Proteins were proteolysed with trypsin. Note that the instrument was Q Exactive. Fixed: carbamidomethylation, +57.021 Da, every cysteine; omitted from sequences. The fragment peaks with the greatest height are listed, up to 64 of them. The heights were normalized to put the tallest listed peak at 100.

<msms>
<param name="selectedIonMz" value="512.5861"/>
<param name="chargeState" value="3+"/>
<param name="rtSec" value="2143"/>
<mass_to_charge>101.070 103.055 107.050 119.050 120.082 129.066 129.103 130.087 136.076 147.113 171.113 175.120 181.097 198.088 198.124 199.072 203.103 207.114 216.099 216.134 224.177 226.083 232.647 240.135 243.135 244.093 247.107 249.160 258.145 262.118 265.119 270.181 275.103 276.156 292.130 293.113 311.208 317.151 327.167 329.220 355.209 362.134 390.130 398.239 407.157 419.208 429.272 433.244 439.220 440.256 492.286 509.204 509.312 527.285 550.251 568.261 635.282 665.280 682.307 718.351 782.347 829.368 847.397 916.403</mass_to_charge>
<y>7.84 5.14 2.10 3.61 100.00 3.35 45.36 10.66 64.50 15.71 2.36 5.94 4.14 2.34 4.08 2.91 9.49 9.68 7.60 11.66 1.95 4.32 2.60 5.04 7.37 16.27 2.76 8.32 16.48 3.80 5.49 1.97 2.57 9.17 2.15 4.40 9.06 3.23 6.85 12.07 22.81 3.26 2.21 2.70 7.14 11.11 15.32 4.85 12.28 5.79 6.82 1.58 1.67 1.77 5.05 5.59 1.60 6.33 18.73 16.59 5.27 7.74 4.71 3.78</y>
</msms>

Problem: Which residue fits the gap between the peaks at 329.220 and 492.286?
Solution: That is a gap of 163.066, so it matches tyrosine (Y) (residue mass 163.063).

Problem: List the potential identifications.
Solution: SKLYQSFNEYEK
Estimated confidence: 99%

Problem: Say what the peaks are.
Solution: 101.070 immonium Q | 120.082 immonium F | 129.103 y1-H2O | 130.087 y1-NH3 | 136.076 immonium Y | 147.113 y1 | 198.088 int QS-H2O | 198.124 b2-H2O | 216.099 int QS | 216.134 b2 | 226.083 int NE-H2O | 244.093 int NE | 258.145 y2-H2O | 262.118 int FN | 265.119 int EY-CO | 275.103 int EY-H2O | 276.156 y2 | 292.130 int YQ | 293.113 int EY | 311.208 b3-H2O | 329.220 b3 | 407.157 int NEY | 419.208 b7-NH3^2 | 439.220 y3 | 492.286 b4 | 550.251 y4-H2O | 568.261 y4 | 665.280 y5-NH3 | 682.307 y5 | 829.368 y6 | 916.403 y7